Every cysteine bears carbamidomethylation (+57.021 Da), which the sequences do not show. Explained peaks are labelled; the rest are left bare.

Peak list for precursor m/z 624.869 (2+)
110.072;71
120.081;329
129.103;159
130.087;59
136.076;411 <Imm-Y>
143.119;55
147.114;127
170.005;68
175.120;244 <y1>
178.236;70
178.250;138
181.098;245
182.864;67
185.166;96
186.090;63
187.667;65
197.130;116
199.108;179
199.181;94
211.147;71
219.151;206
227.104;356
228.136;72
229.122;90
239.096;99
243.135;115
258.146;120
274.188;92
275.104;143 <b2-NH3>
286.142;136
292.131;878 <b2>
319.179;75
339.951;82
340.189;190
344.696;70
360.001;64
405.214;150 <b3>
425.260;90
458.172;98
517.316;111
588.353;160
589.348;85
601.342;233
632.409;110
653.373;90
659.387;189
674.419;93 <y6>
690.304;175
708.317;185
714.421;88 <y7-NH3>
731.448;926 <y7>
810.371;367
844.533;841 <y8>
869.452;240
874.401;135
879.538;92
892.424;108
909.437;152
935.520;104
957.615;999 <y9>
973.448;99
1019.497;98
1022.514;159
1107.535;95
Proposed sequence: YQILGTTLAIR
Conf.: firm
Formula: C57H97N15O16; Bond coverage: 5 of 10; Protein match: Hemicentin (him-4, G5EG33); Residues: 4457-4467; Protein's organism: Caenorhabditis elegans; Measured neutral mass: 1247.723 Da; Residues the ladder does not order: Y1-Q2, T6-I10

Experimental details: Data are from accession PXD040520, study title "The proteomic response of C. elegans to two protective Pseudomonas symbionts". Sampled organism(s): Caenorhabditis elegans. Recorded for this sample: material: whole body; genotype: wild type; treatment: Pseudomonas lurida MYb11; time: 12 h post L4 (young adult); medium: peptone-free medium plates. Digestion protease: trypsin. The instrument was Orbitrap Fusion Lumos, and the fragmentation method was HCD.